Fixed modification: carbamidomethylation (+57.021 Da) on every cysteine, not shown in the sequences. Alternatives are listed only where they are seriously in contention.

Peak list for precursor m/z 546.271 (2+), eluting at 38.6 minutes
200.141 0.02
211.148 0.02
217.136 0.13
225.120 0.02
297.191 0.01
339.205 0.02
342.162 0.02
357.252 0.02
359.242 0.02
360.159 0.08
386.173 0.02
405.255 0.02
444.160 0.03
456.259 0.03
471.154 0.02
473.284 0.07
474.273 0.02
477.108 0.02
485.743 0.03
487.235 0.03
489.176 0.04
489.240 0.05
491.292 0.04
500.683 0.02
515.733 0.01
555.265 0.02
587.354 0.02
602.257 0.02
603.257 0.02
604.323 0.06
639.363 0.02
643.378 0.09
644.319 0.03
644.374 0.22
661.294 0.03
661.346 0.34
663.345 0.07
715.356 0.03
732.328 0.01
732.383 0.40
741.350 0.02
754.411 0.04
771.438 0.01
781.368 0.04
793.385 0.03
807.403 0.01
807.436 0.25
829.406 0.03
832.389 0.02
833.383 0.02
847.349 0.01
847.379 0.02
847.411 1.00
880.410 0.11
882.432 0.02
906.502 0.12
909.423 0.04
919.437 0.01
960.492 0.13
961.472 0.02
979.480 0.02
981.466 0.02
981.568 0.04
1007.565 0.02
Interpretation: MIDAGMNIAR
Certainty: 99%
Monoisotopic mass: 1090.5263 Da
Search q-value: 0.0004
Neutral mass: 1090.527 Da
Annotation: y3 = 359.242, y4 = 473.284, y5 = 604.323, y6 = 661.346, y7 = 732.383, y8 = 847.411, y9 = 960.492, b3 = 360.159, y4-NH3 = 456.259, y6-NH3 = 644.319, y7-NH3 = 715.356, y8-H2O = 829.406, a2 = 217.136

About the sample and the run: The sample was prepared from Adineta vaga. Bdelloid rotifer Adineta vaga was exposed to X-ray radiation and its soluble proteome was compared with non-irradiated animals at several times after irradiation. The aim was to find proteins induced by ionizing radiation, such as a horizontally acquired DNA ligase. Conditions of this sample: material: whole animal soluble protein extract. Digestion: trypsin. For these measurements the instrument was timsTOF Pro.